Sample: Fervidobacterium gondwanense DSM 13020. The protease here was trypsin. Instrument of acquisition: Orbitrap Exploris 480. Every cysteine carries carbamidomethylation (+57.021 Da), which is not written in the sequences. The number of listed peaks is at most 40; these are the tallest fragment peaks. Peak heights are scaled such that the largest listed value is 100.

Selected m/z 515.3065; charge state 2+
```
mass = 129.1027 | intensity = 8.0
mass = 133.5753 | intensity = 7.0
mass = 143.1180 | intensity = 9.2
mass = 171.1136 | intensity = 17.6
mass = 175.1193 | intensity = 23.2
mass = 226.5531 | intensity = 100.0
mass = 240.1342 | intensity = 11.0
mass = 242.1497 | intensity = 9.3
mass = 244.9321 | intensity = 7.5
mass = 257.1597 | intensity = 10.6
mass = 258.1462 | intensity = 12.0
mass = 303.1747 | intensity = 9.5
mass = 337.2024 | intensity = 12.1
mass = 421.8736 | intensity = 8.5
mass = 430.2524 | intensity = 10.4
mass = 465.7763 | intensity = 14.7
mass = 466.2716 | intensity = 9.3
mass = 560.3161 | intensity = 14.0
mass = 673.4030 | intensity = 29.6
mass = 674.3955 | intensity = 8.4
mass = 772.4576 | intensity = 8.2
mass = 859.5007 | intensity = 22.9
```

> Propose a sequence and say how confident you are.
VASVIKEQR
Match confidence: 0.99

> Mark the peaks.
175.12: y1
303.17: y2
560.32: y4
673.40: y5
337.20: y5(2+)
772.46: y6
859.50: y7
430.25: y7(2+)
465.78: y8(2+)
171.11: b2
258.15: b3
240.13: b3-18
143.12: a2

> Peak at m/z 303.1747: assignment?
The ion at m/z 303.1747 is y2, corresponding to the last 2 residues (QR), charge 1+.

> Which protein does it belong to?
2',3'-cyclic-nucleotide 2'-phosphodiesterase / 3'-nucleotidase (SAMN02745226_00951, A0A1M7SJK9), residues 54 to 62.

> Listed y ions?
y1, y2, y4, y5, y6, y7 and y8.

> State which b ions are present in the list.
b2 and b3.